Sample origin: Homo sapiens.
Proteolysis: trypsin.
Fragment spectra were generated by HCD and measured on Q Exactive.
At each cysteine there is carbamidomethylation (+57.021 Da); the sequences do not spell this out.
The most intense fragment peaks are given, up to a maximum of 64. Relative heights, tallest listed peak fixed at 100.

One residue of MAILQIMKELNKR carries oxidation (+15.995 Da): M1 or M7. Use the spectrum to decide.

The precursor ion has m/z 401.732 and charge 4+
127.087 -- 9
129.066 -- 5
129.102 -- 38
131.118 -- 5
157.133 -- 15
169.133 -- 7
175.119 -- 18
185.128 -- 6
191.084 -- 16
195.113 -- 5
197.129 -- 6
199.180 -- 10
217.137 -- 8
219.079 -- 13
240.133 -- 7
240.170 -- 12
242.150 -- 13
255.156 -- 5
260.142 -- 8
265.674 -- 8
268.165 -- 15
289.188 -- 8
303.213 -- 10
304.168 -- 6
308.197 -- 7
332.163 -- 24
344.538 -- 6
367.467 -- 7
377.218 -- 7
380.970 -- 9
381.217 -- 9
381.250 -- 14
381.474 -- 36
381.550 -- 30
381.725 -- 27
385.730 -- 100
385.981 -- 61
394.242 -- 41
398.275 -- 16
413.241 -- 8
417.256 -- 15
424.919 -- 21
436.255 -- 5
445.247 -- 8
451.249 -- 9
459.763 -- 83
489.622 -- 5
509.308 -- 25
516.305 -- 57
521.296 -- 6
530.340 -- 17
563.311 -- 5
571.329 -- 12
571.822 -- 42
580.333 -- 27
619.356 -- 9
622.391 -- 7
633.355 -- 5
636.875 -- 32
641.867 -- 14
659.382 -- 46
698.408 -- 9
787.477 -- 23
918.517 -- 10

Placement on M1 fits y7++ at 459.763, y8++ at 516.305 and y10++ at 636.875; placement on M7 does not. M[+15.9949]AILQIMKELNKR, modified at M1.

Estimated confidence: confident
What each peak is: {"175.119": "y1", "303.213": "y2", "417.256": "y3", "530.340": "y4", "265.674": "y4++", "659.382": "y5", "787.477": "y6", "394.242": "y6++", "918.517": "y7", "459.763": "y7++", "516.305": "y8++", "344.538": "y8+++", "580.333": "y9++", "636.875": "y10++", "424.919": "y10+++", "219.079": "b2", "332.163": "b3", "445.247": "b4", "385.730": "y6-NH3++", "451.249": "y7-NH3++", "571.329": "y9-H2O++", "571.822": "y9-NH3++", "268.165": "b3-CH4SO", "381.250": "b4-CH4SO", "509.308": "b5-CH4SO", "622.391": "b6-CH4SO", "191.084": "a2", "304.168": "a3", "157.133": "int AI-CO", "185.128": "int AI", "242.150": "int LQ", "260.142": "int MK"}